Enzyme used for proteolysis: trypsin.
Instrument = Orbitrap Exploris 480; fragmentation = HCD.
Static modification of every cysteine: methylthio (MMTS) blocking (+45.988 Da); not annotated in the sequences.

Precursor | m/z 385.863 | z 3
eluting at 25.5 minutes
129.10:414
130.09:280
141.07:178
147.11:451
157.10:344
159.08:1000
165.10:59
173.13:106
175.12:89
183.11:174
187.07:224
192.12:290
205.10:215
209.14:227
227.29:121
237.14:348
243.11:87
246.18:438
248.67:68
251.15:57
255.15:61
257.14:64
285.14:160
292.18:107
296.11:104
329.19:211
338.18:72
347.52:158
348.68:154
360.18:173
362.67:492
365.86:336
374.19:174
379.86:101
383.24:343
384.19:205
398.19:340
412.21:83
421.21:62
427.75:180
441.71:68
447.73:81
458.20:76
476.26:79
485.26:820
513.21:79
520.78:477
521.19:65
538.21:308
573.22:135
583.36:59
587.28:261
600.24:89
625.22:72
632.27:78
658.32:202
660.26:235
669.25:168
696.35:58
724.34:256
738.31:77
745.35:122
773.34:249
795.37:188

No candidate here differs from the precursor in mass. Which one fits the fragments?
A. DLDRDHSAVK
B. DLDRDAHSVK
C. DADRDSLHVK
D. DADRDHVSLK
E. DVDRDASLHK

C, which is DADRDSLHVK.

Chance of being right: 99%
Fragment matches: 159.08: a2, 485.26: y8++, 520.78: y9++, 147.11: y1, 246.18: y2, 129.10: y1-H2O, 237.14: int(HV), 383.24: y3, 192.12: y3++, 130.09: y1-NH3, 773.34: b7, 660.26: b6, 209.14: int(HV-CO), 187.07: b2, 427.75: y7++, 347.52: y9+++, 573.22: b5, 745.35: a7, 292.18: y5++, 379.86: precursor-H2O+++, 476.26: y8-H2O++, 632.27: a6, 458.20: b4, 338.18: int(SLH), 248.67: y4++, 583.36: y5, 251.15: int(LH)